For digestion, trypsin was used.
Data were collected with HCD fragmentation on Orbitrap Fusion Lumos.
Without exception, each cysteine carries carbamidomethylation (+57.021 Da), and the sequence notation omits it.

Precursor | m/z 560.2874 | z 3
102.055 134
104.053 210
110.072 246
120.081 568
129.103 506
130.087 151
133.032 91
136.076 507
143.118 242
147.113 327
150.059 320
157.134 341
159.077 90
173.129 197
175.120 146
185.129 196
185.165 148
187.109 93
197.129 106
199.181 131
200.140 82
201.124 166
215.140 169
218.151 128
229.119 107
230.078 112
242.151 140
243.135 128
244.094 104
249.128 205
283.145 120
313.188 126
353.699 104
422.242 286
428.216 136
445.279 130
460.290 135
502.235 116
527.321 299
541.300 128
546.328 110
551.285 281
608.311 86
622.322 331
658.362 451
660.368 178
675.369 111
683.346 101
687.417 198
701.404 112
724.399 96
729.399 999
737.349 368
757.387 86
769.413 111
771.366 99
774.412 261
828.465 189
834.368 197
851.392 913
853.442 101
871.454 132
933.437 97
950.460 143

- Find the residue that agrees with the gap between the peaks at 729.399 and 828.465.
  It works out to 99.066, which fits valine (V) (residue mass 99.068).

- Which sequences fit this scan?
  KVLADMAVNDAEGFAK
How sure: 99%

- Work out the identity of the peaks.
  102.055: immonium E; 104.053: immonium M; 120.081: immonium F; 129.103: y1-H2O; 130.087: y1-NH3; 147.113: y1; 157.134: int. LA-CO; 185.129: int. LA; 200.140: y2-H2O; 201.124: y2-NH3; 218.151: y2; 230.078: int. ND; 422.242: y4; 527.321: b5; 551.285: y5; 622.322: y6; 658.362: b6; 701.404: a7; 729.399: b7; 737.349: y7; 828.465: b8; 834.368: y8-NH3; 851.392: y8; 933.437: y9-NH3; 950.460: y9